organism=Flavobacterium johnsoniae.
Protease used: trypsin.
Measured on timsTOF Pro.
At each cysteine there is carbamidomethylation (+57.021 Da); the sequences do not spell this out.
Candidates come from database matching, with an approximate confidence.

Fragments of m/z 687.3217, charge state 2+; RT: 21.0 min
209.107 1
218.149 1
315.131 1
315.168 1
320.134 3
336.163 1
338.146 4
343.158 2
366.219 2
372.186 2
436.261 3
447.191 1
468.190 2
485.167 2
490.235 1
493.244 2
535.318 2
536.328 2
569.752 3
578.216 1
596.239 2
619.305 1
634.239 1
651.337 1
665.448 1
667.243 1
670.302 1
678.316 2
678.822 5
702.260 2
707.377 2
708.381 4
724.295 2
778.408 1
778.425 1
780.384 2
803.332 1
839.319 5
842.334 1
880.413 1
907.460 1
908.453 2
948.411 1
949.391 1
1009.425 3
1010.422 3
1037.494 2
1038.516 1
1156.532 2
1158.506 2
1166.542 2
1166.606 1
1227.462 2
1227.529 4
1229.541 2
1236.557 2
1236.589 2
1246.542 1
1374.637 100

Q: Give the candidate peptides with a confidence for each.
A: HAEEEAGDVAFAK
Estimated confidence: confident, 99%

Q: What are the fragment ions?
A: 218.149 is y2; 436.261 is y4; 535.318 is y5; 707.377 is y7; 778.408 is y8; 907.460 is y9; 1236.589 is y12; 209.107 is b2; 338.146 is b3; 596.239 is b5; 724.295 is b7; 839.319 is b8; 1009.425 is b10; 1227.529 is b12; 320.134 is b3-H2O; 578.216 is b5-H2O; 569.752 is b11-H2O²⁺; 678.316 is precursor-H2O²⁺; 1010.422 is b10 13C

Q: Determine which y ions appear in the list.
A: y2, y4, y5, y7, y8, y9 and y12.

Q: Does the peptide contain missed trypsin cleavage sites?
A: None present.